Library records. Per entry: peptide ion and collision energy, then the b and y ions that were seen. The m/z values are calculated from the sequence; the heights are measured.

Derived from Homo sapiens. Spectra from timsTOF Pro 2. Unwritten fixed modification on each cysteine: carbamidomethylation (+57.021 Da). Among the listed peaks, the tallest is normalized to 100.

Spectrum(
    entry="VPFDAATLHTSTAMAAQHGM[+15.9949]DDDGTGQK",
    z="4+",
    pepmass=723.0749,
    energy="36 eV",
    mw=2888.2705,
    mz=np.array([332.193, 433.241, 459.224, 476.748, 490.262, 527.272, 530.261, 588.733, 601.298, 605.289, 621.312, 688.281, 702.346, 720.316, 723.799, 789.320, 793.388, 815.430, 824.838, 835.343, 857.417, 875.362, 918.878, 952.489, 954.457, 969.402, 982.378, 1037.931, 1039.400, 1094.473, 1144.997, 1176.459, 1200.515, 1304.517, 1446.591, 1648.669]),
    int=np.array([61, 78, 57, 100, 62, 61, 61, 50, 29, 35, 51, 43, 34, 39, 59, 72, 59, 36, 52, 53, 22, 33, 40, 47, 33, 53, 39, 47, 64, 52, 72, 30, 33, 12, 6, 19]),
    assignment=["y3+", "y4+", "b4+", "b9++", "y5+", "b10++", "b5+", "y11++", "b6+", "y6+", "b12++", "y13++", "b7+", "y7+", "y14++", "y15++", "b16++", "b8+", "y16++", "y8+", "b17++", "y17++", "y18++", "b9+", "b19++", "y19++", "y9+", "y20++", "y10+", "y21++", "y22++", "y11+", "b23++", "y12+", "y14+", "y16+"]
)

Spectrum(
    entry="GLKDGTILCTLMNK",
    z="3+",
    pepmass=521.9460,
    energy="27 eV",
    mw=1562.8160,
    mz=np.array([392.196, 572.304, 606.328, 633.315, 685.388, 766.359, 879.443]),
    int=np.array([79, 100, 68, 8, 63, 46, 59]),
    assignment=["y3+", "b6+", "y5+", "y11++", "b7+", "y6+", "y7+"]
)

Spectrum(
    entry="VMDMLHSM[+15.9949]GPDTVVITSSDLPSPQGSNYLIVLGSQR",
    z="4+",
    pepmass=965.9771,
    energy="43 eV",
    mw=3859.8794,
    mz=np.array([447.231, 560.315, 659.383, 666.275, 715.809, 765.344, 766.415, 772.468, 809.931, 821.885, 858.457, 872.409, 885.552, 915.925, 1016.029, 1016.955, 1018.415, 1048.615, 1059.545, 1073.497, 1110.069, 1162.658, 1230.495, 1350.122, 1531.823, 1651.293]),
    int=np.array([65, 100, 67, 59, 79, 67, 40, 41, 54, 47, 83, 77, 46, 89, 59, 39, 29, 32, 78, 35, 43, 44, 61, 64, 8, 7]),
    assignment=["y4+", "y5+", "y6+", "b12++", "b13++", "b14++", "y14++", "y7+", "y15++", "b15++", "y16++", "b16++", "y8+", "b17++", "y19++", "b19++", "b9+", "y9+", "y20++", "b20++", "y21++", "y10+", "b11+", "b26++", "y14+", "b31++"]
)

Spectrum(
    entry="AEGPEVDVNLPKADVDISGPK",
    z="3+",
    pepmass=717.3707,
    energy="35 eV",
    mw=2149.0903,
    mz=np.array([244.166, 258.108, 301.187, 484.204, 563.809, 616.330, 715.398, 784.420, 833.954, 898.475, 901.463, 947.002, 975.513, 1002.500, 1126.610]),
    int=np.array([83, 49, 8, 29, 62, 27, 100, 62, 62, 49, 25, 81, 57, 7, 52]),
    assignment=["y2+", "b3+", "y3+", "b5+", "y11++", "y6+", "y7+", "y15++", "y16++", "y17++", "y9+", "y18++", "y19++", "b20++", "y11+"]
)

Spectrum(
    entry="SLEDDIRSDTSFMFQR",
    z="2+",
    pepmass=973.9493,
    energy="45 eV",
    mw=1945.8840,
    mz=np.array([815.387, 829.405, 916.435, 916.437, 1031.462, 1031.464, 1132.512, 1219.544, 1366.612]),
    int=np.array([48, 65, 66, 100, 53, 28, 53, 77, 58]),
    assignment=["y6+", "b7+", "y7+", "b8+", "y8+", "b9+", "b10+", "b11+", "b12+"]
)